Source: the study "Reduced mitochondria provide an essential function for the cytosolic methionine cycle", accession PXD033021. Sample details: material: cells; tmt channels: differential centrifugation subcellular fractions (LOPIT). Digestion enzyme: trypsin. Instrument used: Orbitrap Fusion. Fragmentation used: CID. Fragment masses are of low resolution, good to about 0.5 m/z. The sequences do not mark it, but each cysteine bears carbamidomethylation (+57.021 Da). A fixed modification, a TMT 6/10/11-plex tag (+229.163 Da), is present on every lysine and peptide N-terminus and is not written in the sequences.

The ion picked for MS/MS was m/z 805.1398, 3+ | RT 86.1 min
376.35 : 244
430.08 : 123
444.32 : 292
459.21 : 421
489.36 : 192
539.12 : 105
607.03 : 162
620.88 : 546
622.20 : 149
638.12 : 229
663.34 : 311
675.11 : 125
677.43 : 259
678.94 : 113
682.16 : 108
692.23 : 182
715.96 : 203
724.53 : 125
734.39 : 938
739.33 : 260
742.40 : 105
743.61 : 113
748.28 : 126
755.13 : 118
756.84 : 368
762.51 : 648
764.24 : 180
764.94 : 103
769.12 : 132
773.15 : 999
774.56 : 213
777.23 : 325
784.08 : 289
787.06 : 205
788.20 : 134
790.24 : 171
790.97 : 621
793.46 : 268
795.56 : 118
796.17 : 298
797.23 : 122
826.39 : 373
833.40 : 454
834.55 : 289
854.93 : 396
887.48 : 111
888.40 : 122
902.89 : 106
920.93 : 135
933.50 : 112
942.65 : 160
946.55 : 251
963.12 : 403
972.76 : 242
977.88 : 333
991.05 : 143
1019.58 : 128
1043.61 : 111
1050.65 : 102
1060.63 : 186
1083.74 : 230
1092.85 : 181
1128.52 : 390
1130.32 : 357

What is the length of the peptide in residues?
The peptide is 17 residues long.

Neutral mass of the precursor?
Applying (m/z − 1.00728) × 3 yields 2412.398 Da.

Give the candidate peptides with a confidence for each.
NDAKPAGQINIAGSEIK 0.99

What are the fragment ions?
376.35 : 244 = y1
430.08 : 123 = ?
444.32 : 292 = b4++
459.21 : 421 = b2
489.36 : 192 = y2
539.12 : 105 = ?
607.03 : 162 = ?
620.88 : 546 = b8++
622.20 : 149 = ?
638.12 : 229 = ?
663.34 : 311 = ?
675.11 : 125 = ?
677.43 : 259 = b9++
678.94 : 113 = ?
682.16 : 108 = ?
692.23 : 182 = ?
715.96 : 203 = ?
724.53 : 125 = ?
734.39 : 938 = b10++
739.33 : 260 = ?
742.40 : 105 = ?
743.61 : 113 = ?
748.28 : 126 = ?
755.13 : 118 = ?
756.84 : 368 = ?
762.51 : 648 = y5
764.24 : 180 = y13++
764.94 : 103 = ?
769.12 : 132 = ?
773.15 : 999 = ?
774.56 : 213 = ?
777.23 : 325 = ?
784.08 : 289 = ?
787.06 : 205 = ?
788.20 : 134 = ?
790.24 : 171 = ?
790.97 : 621 = b11++
793.46 : 268 = ?
795.56 : 118 = ?
796.17 : 298 = ?
797.23 : 122 = ?
826.39 : 373 = b12++
833.40 : 454 = y6
834.55 : 289 = y6 13C
854.93 : 396 = b13++
887.48 : 111 = b4
888.40 : 122 = ?
902.89 : 106 = ?
920.93 : 135 = ?
933.50 : 112 = ?
942.65 : 160 = y14++
946.55 : 251 = y7
963.12 : 403 = b15++
972.76 : 242 = ?
977.88 : 333 = y15++
991.05 : 143 = ?
1019.58 : 128 = b16++
1043.61 : 111 = ?
1050.65 : 102 = ?
1060.63 : 186 = y8
1083.74 : 230 = ?
1092.85 : 181 = ?
1128.52 : 390 = ?
1130.32 : 357 = ?

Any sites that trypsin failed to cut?
The peptide contains none.

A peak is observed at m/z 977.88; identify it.
The peak at m/z 977.88 belongs to y15++, i.e. the last 15 residues (AKPAGQINIAGSEIK), charge 2+.

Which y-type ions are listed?
y1, y2, y5, y6, y7, y8, y13, y14 and y15.